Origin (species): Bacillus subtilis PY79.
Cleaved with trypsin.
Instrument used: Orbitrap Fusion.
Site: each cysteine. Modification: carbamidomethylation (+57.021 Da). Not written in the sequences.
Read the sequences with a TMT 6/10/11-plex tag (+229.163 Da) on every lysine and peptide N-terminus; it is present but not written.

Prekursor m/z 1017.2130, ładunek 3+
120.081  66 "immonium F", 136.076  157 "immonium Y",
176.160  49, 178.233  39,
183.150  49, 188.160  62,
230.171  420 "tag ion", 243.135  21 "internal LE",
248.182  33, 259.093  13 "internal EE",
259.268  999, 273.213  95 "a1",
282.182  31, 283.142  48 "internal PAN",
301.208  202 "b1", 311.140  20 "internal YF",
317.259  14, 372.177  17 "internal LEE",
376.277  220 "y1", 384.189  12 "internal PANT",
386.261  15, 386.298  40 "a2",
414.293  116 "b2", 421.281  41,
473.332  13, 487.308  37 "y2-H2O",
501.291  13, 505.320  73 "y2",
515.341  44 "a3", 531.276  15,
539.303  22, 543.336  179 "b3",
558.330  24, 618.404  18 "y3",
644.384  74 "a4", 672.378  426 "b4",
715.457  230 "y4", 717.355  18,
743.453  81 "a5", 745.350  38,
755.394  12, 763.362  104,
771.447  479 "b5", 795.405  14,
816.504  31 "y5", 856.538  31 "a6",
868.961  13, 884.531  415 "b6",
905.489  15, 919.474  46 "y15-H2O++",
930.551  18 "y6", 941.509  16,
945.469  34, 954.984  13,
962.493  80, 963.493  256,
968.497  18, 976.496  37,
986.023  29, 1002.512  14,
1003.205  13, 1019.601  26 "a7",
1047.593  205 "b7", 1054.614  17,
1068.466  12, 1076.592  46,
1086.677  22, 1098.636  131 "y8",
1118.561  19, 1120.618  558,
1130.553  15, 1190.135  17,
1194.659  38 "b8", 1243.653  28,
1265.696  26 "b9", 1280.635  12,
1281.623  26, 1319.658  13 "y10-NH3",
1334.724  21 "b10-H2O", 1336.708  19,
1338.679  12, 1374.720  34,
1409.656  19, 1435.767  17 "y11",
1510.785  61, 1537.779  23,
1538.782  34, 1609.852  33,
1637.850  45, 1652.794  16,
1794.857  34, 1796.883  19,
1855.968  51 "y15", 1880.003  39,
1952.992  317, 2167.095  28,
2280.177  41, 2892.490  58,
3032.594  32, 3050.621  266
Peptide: ALEEVIYFASYVVTDPANTPLEK with a sodium ion in place of a proton (+21.982 Da) (unlocalised)
Conf.: good, 90%
Protein's organism: Bacillus subtilis